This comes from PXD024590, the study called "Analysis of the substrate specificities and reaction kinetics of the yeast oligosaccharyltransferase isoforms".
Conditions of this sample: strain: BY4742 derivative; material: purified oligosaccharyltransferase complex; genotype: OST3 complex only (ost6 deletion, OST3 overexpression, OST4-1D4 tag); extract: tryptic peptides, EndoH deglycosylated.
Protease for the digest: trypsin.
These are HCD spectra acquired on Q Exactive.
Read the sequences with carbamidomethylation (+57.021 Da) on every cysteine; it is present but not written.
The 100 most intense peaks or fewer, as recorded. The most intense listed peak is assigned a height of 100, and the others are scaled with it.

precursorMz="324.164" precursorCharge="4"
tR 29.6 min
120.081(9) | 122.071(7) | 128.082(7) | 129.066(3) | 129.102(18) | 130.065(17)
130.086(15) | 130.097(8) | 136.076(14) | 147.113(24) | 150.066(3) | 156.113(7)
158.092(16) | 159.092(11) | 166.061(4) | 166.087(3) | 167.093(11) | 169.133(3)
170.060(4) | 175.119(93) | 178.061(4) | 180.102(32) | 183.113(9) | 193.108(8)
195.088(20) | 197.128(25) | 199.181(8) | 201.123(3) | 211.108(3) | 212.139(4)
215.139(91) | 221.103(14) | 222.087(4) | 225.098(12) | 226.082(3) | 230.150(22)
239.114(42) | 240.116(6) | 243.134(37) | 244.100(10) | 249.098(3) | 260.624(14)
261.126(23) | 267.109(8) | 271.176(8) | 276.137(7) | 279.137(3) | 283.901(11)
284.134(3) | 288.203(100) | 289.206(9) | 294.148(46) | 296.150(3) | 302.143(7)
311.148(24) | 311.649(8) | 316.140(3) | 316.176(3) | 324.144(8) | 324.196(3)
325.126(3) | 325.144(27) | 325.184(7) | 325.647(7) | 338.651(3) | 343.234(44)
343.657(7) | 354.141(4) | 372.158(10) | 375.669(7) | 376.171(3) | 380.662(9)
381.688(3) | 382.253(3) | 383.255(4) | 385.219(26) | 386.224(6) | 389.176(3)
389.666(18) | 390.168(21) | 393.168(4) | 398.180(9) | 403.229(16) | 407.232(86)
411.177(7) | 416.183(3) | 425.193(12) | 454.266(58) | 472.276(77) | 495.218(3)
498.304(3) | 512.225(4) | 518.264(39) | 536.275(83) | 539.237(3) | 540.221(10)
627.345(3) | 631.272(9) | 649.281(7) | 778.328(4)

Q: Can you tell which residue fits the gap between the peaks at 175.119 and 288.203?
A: A residue mass of 113.084, that of leucine or isoleucine (L/I), matches the observed gap of 113.084.

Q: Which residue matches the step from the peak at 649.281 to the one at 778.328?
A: The difference is 129.047, which corresponds to glutamate (E), residue mass 129.043.

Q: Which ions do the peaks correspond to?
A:
y1+ +R 175.119
y2+ +L 288.203
y3+ +D 403.229
b2+ +TH 239.114
b3+ +W 425.193
b4+ +S 512.225
b5+ +H 649.281
b6+ +E 778.328
b6++ 389.666
y1-NH3+ 158.092
y2-NH3+ 271.176
y3-H2O+ 385.219
y4-H2O+ 498.304
y5-H2O+ 627.345
b2-H2O+ 221.103
b5-H2O+ 631.272
b5-H2O++ 316.140
b6-H2O++ 380.662
internal SHE 354.141
internal HWS-H2O 393.168
internal HWS 411.177
internal HEID 495.218
internal WSHE 540.221
imm W 159.092
b2+ M+1 240.116
y2+ M+1 289.206
y3-H2O+ M+1 386.224

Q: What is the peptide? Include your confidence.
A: THWSHEIDLR
ID confidence: 0.99
Could also be: none

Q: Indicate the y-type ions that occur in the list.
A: y1, y2 and y3.

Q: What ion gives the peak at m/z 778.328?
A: Assignment for m/z 778.328: b6+, i.e. the first 6 residues (THWSHE), charge 1+.